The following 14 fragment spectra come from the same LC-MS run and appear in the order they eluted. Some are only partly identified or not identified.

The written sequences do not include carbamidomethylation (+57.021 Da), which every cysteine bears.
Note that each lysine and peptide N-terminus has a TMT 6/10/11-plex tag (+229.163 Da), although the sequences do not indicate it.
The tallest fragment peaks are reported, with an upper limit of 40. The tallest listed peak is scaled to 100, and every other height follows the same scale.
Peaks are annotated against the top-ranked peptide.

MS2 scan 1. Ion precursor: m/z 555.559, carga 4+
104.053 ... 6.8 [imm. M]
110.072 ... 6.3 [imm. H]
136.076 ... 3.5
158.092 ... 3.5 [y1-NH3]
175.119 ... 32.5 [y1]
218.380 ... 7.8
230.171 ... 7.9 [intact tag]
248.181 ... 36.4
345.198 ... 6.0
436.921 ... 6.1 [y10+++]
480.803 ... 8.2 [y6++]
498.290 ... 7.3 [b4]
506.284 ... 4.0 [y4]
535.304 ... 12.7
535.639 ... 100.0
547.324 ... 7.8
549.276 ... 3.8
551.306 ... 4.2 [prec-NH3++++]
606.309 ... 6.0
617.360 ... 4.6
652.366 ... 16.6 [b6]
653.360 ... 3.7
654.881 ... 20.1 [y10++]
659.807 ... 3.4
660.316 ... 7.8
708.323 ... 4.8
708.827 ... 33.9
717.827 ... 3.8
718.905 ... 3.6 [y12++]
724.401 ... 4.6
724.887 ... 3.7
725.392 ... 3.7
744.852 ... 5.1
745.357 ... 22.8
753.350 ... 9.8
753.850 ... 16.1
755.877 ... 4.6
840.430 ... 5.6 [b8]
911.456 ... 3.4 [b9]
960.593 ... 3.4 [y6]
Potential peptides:
- PGGGPGMGAPGGHPKPPHR: probable, 90%
Calculated mass: 2218.1948 Da
Share of listed intensity explained: 31%
Protein match: Splicing factor proline and glutamine rich (Sfpq, A0ABZ3NND6)

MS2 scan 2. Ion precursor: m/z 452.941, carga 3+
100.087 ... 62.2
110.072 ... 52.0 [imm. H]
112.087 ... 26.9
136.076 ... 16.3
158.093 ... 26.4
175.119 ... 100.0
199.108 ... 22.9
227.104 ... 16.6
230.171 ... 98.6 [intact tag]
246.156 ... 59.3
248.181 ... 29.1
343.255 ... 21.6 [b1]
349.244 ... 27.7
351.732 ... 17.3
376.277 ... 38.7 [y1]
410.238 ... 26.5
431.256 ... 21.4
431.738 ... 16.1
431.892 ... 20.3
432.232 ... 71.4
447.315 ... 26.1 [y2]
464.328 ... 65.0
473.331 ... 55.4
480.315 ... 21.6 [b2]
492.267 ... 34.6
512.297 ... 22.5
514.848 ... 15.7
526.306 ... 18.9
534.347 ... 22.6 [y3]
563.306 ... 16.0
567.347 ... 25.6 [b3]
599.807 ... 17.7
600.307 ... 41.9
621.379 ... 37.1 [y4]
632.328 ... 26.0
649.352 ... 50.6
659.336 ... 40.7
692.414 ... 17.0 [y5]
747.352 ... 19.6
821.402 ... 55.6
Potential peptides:
- LHSPASSAK picked at isotope +1: secure, 99%
Calculated mass: 1354.7974 Da
Share of listed intensity explained: 26%

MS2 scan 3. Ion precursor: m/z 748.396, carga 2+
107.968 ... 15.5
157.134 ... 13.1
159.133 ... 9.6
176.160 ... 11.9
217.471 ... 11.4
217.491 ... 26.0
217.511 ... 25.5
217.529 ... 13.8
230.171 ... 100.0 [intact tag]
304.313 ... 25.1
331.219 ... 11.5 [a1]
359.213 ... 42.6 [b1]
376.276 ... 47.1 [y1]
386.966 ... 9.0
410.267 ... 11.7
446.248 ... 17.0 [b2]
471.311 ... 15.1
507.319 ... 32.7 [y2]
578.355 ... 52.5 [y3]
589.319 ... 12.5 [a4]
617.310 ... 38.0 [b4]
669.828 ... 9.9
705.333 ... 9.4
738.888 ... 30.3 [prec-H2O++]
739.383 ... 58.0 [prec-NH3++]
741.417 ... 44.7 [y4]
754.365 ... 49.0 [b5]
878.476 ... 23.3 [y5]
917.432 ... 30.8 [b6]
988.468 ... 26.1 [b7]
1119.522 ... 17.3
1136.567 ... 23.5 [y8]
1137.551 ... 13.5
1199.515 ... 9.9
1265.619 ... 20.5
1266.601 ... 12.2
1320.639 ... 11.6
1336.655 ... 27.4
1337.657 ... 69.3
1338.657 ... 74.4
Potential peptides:
- ESGNHYAMK picked at isotope +1: secure, 99%
Calculated mass: 1493.7702 Da
Share of listed intensity explained: 58%
Protein match: cAMP-dependent protein kinase catalytic subunit alpha (Prkaca, P27791)

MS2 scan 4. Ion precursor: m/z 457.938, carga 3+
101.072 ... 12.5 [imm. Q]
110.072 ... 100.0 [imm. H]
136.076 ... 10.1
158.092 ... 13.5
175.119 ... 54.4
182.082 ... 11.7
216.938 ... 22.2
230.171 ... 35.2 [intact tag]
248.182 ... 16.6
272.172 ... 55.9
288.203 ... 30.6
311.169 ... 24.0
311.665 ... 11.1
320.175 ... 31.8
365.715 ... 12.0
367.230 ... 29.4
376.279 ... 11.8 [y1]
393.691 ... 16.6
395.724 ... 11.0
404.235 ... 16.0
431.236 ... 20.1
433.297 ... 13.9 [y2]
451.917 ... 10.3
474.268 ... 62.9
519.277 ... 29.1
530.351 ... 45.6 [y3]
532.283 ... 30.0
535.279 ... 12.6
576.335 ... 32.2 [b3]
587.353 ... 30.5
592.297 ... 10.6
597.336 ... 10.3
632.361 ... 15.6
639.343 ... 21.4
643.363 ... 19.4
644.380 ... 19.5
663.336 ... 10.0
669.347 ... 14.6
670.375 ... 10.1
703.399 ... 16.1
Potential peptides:
- AFQHQPGK picked at isotope +1: uncertain, 45%
- other: uncertain, 55%

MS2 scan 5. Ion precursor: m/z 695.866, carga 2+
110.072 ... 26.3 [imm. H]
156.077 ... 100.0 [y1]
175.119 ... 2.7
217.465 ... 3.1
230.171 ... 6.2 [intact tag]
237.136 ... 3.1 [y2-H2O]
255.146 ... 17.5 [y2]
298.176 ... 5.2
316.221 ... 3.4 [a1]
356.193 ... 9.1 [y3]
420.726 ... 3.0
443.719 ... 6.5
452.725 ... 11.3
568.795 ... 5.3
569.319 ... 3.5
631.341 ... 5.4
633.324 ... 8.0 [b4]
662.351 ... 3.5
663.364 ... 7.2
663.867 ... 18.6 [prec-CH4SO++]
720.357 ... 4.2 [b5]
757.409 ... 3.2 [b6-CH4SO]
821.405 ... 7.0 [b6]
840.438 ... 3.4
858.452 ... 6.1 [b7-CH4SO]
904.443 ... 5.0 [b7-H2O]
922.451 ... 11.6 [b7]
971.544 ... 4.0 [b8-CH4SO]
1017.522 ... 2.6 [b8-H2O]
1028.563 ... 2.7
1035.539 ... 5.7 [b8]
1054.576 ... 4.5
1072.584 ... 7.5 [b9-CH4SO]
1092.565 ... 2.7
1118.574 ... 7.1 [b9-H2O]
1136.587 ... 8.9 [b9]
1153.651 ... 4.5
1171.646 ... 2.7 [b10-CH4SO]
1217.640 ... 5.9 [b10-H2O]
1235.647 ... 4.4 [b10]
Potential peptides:
- NM[+15.9949]AASTTITVH: secure, 99%
Calculated mass: 1389.7125 Da
Share of listed intensity explained: 79%
Protein match: CD166 antigen (Alcam, O35112)

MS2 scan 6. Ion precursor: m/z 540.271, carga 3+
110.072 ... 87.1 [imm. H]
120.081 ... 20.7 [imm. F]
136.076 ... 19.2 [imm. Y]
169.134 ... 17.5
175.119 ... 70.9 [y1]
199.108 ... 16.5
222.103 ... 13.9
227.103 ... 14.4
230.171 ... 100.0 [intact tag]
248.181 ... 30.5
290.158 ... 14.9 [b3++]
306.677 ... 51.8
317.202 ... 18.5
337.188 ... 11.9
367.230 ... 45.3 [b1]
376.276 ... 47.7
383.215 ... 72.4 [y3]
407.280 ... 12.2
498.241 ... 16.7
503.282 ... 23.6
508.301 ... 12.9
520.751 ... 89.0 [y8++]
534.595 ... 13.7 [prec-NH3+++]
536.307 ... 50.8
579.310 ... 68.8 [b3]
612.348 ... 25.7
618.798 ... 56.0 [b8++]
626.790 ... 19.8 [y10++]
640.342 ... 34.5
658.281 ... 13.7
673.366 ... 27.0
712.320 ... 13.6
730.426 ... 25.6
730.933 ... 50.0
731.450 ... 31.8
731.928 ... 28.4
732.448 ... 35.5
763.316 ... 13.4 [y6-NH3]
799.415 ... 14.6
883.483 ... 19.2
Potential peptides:
- HPDFLPYDHAR with a sodium ion in place of a proton (+21.982 Da); the site is not settled: outside chance, 30%
- other: favoured, 70%

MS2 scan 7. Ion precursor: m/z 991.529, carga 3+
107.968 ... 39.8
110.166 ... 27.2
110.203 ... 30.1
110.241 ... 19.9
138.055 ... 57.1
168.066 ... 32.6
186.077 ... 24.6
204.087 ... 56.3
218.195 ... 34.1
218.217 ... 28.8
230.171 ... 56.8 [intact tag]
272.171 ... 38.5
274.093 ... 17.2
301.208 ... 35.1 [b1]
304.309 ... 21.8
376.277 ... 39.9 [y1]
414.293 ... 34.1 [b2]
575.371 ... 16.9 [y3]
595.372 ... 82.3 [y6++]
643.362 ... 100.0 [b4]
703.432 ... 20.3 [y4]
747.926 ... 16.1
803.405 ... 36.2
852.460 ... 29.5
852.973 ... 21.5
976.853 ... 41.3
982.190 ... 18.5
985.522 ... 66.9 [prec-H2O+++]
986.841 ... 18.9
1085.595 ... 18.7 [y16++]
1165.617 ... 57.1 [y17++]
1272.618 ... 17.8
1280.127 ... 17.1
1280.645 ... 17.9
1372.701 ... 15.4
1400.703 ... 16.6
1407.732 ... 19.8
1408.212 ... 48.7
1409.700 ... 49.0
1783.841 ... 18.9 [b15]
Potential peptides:
- AINDCPTSSLAT[-18.0106]PEDKEQAQK: outside chance, 10%
- AINDCPT[-18.0106]SSLATPEDKEQAQK: outside chance, 10%
- AINDCPTS[-18.0106]SLATPEDKEQAQK: outside chance, 5%
- AINDCPTSS[-18.0106]LATPEDKEQAQK: outside chance, 5%
- other: favoured, 70%

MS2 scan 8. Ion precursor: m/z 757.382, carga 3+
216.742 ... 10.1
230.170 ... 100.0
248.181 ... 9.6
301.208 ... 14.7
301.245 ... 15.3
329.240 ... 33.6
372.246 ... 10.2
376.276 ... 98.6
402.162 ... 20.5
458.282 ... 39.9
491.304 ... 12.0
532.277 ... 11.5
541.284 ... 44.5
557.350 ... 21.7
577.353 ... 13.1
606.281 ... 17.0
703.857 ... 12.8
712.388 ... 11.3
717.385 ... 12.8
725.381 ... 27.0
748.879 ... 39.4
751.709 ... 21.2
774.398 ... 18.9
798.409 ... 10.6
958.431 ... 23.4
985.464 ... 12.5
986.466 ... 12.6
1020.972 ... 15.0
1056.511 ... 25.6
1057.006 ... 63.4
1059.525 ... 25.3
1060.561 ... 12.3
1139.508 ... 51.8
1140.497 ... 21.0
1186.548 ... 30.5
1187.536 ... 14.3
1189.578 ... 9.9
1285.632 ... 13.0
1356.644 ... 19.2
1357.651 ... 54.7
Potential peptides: no confident match

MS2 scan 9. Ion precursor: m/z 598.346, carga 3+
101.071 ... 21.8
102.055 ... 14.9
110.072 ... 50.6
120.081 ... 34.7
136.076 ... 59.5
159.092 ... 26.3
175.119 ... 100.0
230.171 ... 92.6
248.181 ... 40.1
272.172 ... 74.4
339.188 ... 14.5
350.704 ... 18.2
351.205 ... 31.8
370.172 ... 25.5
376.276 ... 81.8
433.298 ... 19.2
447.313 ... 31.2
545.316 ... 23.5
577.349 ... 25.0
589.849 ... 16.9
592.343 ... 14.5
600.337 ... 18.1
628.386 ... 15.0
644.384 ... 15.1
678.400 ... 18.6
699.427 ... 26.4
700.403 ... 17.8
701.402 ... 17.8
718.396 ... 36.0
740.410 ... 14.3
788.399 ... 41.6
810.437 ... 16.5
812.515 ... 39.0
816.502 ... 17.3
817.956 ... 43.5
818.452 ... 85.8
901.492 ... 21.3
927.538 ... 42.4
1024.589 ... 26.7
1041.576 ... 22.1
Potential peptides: no peptide assigned

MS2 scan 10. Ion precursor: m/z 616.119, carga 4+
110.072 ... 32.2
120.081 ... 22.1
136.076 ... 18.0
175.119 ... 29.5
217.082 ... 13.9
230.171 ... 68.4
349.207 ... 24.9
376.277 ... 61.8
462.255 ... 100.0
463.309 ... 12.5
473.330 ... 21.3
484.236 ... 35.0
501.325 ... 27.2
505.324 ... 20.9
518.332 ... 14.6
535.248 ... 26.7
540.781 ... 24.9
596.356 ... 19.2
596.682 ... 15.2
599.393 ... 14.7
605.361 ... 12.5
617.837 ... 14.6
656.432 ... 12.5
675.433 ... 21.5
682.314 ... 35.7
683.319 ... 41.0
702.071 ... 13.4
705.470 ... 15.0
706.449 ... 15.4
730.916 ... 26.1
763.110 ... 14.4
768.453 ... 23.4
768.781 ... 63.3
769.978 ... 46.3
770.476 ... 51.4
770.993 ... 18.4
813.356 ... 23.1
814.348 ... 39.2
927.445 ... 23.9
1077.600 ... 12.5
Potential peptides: unknown

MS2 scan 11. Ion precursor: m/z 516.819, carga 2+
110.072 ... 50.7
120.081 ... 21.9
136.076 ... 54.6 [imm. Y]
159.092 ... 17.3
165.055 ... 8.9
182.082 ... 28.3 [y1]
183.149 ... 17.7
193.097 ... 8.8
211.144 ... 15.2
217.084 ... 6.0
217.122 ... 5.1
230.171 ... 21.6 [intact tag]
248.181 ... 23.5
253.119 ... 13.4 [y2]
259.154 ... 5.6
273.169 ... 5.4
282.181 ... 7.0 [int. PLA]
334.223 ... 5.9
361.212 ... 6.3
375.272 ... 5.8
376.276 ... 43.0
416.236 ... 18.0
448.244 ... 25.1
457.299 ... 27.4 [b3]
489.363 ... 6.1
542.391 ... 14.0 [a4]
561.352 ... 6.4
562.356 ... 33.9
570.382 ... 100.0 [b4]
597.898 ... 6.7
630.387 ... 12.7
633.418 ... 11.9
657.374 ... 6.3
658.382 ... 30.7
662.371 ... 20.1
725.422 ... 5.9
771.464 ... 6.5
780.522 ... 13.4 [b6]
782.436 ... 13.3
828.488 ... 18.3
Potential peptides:
- VAGIPLAY: probable, 95%
Calculated mass: 1031.6218 Da
Share of listed intensity explained: 37%
Protein match: ADP-ribosylhydrolase ARH3 (Adprs, F7FP45)

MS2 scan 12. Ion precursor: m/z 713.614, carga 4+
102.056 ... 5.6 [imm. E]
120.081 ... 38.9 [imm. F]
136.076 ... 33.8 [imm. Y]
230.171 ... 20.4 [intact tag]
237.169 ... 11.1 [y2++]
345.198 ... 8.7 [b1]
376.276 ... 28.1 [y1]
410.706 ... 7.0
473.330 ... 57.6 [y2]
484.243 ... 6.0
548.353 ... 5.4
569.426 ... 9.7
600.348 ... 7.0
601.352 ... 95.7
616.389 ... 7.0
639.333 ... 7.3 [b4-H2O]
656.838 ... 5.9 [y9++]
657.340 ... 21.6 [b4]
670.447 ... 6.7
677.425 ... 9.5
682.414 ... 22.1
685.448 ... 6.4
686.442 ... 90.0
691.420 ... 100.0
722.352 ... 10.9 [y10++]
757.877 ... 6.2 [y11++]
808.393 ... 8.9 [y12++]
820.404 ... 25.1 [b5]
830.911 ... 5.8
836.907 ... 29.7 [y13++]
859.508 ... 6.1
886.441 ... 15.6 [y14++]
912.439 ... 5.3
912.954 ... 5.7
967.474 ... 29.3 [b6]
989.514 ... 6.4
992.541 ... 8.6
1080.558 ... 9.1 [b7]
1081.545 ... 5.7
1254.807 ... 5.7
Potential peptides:
- DPNTYFIVGTAMVYPEEAEPK with a sodium ion in place of a proton (+21.982 Da) (unlocalised): probable, 90%
Protein match: DNA damage-binding protein 1 (Ddb1, Q9ESW0)

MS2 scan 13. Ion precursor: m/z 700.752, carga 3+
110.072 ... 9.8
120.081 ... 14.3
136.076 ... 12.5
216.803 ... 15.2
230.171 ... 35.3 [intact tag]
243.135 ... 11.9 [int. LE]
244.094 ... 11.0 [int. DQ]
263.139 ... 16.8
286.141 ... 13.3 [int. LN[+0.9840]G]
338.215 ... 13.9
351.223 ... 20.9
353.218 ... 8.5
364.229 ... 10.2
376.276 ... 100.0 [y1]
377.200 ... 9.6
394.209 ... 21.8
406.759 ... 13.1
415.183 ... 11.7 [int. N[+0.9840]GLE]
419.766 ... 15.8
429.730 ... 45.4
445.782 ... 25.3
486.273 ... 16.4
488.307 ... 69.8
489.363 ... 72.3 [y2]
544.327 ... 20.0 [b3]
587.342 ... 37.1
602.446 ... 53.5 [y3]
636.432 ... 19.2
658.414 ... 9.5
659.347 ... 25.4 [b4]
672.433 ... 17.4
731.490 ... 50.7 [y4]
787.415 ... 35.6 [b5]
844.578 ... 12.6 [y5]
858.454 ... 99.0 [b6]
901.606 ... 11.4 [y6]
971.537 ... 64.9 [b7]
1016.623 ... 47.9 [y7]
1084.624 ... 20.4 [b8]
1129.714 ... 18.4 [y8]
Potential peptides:
- QSVDQALLN[+0.9840]GLELLK: secure, 98%
Calculated mass: 2099.2244 Da
Share of listed intensity explained: 63%

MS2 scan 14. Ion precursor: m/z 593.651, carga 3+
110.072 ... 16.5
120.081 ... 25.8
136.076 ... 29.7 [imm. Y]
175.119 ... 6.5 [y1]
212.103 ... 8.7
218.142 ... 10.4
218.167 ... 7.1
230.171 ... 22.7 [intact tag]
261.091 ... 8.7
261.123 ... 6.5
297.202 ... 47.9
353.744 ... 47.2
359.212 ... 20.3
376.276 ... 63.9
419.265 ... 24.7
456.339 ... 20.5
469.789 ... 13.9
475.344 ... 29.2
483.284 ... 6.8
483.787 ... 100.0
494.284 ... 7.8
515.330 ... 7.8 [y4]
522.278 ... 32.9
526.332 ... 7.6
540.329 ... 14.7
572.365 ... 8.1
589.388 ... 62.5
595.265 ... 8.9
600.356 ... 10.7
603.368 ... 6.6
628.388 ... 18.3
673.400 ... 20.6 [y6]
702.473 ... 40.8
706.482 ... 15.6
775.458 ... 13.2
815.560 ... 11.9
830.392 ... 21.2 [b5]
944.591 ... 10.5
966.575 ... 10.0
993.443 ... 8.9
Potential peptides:
- PCVEDYLSAILNR: favoured, 80%
- other: outside chance, 20%

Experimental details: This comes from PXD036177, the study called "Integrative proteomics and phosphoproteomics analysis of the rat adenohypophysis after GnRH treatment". The specimen is from Rattus norvegicus. Recorded for this sample: material: adenohypophysis; multiplexed conditions: negative control and GnRH (gonadorelin) treated. Digestion enzyme: trypsin. Fragmentation: HCD; instrument: Q Exactive HF.